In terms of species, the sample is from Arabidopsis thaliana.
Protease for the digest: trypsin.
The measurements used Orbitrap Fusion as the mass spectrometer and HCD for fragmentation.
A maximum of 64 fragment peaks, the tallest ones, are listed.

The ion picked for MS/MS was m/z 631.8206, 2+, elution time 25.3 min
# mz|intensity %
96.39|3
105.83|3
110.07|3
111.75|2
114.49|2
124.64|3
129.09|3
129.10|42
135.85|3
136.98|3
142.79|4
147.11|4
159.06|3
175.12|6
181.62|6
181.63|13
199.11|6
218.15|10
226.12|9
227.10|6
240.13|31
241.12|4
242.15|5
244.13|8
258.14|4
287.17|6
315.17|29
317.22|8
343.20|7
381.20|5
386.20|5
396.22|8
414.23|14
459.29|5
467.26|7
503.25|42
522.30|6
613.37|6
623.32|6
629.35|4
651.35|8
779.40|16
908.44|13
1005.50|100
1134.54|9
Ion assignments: y1 = 175.12, y4 = 522.30, y5 = 651.35, y6 = 779.40, y7 = 908.44, y8 = 1005.50, y8++ = 503.25, y9 = 1134.54, b2 = 258.14, y6-H2O++ = 381.20, b2-H2O = 240.13, b2-NH3 = 241.12, p-NH3++ = 623.32, internal EP-CO = 199.11, internal EP = 227.10
Sequence: KEPEQETFVR [99%]
Chemical formula: C55H87N15O19
Intensity explained: 54%
Cleavages seen: 7 of 9
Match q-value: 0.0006
Protein: AMP deaminase (AMPD, O80452)
Protein's organism: Arabidopsis thaliana
Observed mass: 1261.627 Da
Residues the ladder does not order: T7-V9